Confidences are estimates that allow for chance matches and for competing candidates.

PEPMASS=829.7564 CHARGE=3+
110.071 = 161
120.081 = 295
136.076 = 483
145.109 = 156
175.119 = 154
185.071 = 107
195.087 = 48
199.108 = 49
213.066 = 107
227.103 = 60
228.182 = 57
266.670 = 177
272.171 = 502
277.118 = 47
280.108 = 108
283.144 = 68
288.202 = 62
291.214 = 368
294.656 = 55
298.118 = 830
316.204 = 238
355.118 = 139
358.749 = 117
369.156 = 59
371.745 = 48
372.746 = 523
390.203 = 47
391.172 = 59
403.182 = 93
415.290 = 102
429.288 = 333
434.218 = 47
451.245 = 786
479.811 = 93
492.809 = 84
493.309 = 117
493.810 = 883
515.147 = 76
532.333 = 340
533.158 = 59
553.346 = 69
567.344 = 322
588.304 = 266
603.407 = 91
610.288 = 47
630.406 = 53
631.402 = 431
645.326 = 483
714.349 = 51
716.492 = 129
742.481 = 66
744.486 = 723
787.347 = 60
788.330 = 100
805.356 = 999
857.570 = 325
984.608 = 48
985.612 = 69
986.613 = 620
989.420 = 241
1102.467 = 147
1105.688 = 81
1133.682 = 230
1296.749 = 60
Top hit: (itraq4)-K(itraq4)DVILQDDDVEC(cam)TM(ox)TEK(itraq4) (90%)
Modifications: an iTRAQ 4-plex tag on the N-terminus, an iTRAQ 4-plex tag on K1, carbamidomethylation on C12, oxidation on M14 and an iTRAQ 4-plex tag on K17
Molecular formula: C95[13C]9H175N24[15N]3O38S2
Calculated mass: 2486.2246 Da
Error: +9.2 ppm
Intensity explained: 28%
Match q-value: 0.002
Protein match: Protein kinase C eta type (Prkch, P23298)
Protein's organism: Mus musculus
Peak labels:
744.486 b4
372.746 b4²⁺
631.402 b3
291.214 y1
532.333 b2
429.288 b5²⁺
857.570 b5
316.204 b3²⁺
266.670 b2²⁺
145.109 intact tag
716.492 a4
603.407 a3

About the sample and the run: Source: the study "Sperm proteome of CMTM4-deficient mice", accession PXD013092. The origin of the sample is Mus musculus. Recorded for this sample: material: sperm; itraq mix: Cmtm4 knockout and wild type. The peptides result from digestion with trypsin. Instrument for these spectra: Q Exactive.